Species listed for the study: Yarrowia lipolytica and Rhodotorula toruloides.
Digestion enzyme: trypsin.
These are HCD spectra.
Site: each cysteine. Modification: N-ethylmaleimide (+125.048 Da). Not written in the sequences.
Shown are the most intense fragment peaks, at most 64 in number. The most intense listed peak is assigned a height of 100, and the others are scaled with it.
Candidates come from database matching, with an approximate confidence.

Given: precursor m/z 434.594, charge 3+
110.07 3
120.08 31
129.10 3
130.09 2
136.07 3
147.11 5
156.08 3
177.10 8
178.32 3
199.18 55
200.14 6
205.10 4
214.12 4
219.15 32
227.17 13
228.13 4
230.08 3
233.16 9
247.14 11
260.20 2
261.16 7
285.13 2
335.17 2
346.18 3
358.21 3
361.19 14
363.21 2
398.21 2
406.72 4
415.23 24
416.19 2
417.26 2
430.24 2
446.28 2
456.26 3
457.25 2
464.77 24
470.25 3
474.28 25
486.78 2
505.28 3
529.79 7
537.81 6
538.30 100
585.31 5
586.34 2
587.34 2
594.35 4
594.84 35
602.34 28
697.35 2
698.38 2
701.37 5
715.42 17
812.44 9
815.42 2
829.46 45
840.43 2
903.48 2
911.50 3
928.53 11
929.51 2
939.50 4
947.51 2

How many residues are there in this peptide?
Peptide length = 11 residues.

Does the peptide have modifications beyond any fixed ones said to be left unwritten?
No reportable modification.

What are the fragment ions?
147.11 (y1 +K) | 417.26 (y3 +NR) | 474.28 (y4 +G) | 602.34 (y5 +Q) | 715.42 (y6 +L) | 358.21 (y6++) | 829.46 (y7 +N) | 415.23 (y7++) | 928.53 (y8 +V) | 464.77 (y8++) | 538.30 (y9++ +F) | 594.84 (y10++ +L) | 227.17 (b2 +LL) | 129.10 (y1-H2O) | 130.09 (y1-NH3) | 457.25 (y4-NH3) | 585.31 (y5-NH3) | 812.44 (y7-NH3) | 406.72 (y7-NH3++) | 911.50 (y8-NH3) | 456.26 (y8-NH3++) | 529.79 (y9-NH3++) | 199.18 (a2) | 200.14 (int. NL-CO) | 214.12 (int. VN) | 219.15 (int. FV-CO) | 228.13 (int. NL) | 233.16 (int. LF-CO) | 247.14 (int. FV) | 261.16 (int. LF) | 361.19 (int. FVN) | 120.08 (imm(F))

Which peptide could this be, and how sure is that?
LLFVNLQGNRK
Est. probability: 0.99

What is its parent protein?
Small nuclear ribonucleoprotein G (Rt10032_c01g0213, A0A511K889, Rhodotorula toruloides), residues 16 to 26 (not unique: other genes encoding it, 2).

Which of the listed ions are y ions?
y1, y3, y4, y5, y6, y7, y8, y9 and y10.

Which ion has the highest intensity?
The ion observed at m/z 538.30 is y9++. It represents the last 9 residues (FVNLQGNRK), charge 2+.

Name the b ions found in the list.
b2.